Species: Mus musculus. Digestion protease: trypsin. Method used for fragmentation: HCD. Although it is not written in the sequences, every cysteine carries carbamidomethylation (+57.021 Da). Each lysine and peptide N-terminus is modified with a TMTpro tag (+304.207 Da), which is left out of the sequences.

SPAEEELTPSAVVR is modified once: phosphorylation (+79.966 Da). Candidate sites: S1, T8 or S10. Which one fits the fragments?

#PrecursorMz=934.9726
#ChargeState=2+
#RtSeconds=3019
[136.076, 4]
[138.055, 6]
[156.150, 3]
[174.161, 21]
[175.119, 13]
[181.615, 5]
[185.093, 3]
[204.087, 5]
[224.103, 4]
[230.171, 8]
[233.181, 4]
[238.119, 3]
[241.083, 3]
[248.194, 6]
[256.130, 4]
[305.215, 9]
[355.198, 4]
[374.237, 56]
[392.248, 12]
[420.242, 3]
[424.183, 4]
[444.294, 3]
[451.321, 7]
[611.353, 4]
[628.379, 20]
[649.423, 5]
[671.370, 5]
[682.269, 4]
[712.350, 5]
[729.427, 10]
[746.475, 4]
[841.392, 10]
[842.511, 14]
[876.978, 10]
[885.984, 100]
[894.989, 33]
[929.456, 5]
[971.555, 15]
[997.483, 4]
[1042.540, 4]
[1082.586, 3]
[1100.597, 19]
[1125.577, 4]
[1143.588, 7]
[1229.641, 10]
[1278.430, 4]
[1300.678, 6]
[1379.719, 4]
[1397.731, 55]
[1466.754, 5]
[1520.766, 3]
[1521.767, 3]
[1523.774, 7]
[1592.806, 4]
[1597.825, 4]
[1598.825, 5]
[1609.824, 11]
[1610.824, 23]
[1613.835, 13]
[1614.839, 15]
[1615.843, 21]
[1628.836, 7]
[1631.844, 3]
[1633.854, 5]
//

Localized to S1: S[+79.9663]PAEEELTPSAVVR. The site that agrees with y9 at 971.555, y10 at 1100.597 and y13 at 1397.731 is S1 and not T8. y6 at 628.379, y10 at 1100.597 and y13 at 1397.731 can be matched with the modification on S1, but not with it on S10.

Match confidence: high
What each peak is: prec-H3PO4(2+) 885.984 | y13 1397.731 | y6 628.379 | y10 1100.597 | y9 971.555 | y8 842.511 | y1 175.119 | y7 729.427 | y11 1229.641 | intact tag 305.215 | b8-H3PO4 1143.588 | y12 1300.678 | b6-H3PO4 929.456 | b4-H3PO4 671.370 | y13-H2O 1379.719 | y6-NH3 611.353 | internal-PSA 256.130 | internal-PSAV 355.198 | b7-H3PO4 1042.540 | y4 444.294 | y10-H2O 1082.586 | internal-PS 185.093 | internal-PSA-H2O 238.119